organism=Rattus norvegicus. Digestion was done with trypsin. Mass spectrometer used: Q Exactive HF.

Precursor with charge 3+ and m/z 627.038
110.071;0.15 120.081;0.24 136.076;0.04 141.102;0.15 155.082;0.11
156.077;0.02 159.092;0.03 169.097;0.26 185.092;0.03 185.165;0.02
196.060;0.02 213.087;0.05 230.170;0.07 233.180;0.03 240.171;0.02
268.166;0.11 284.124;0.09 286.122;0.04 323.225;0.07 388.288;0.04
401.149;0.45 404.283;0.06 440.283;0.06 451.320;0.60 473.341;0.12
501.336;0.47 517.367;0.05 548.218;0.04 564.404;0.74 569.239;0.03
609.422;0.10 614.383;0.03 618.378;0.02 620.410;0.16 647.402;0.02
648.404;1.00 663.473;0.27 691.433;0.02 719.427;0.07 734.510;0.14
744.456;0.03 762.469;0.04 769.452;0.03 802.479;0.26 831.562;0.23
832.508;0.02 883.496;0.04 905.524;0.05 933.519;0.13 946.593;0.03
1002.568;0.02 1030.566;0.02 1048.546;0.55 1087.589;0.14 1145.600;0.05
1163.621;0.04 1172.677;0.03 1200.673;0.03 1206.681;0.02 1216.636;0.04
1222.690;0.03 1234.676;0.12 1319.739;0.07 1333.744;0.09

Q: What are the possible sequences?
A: (+304.21)-PVFPGMDPAVLK(+304.21)
Estimated probability: 99%
Alternatives: none

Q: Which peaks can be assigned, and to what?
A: 648.404 [b3]; 564.404 [y2]; 451.320 [y1]; 1048.546 [b7]; 501.336 [b2]; 401.149 [internal PGMD]; 663.473 [y3]; 802.479 [b5]; 169.097 [internal PA]; 120.081 [imm. F]; 831.562 [y5]; 620.410 [a3]; 141.102 [internal PA-CO]; 734.510 [y4]; 933.519 [b6]; 473.341 [a2]; 268.166 [internal PAV]; 155.082 [internal PG]; 284.124 [internal DPA]; 905.524 [a6]; 213.087 [internal DP]; 1145.600 [b8]; 1216.636 [b9]; 286.122 [internal PGM]; 185.092 [internal DP-CO]; 569.239 [internal PGMDPA]; 946.593 [y6]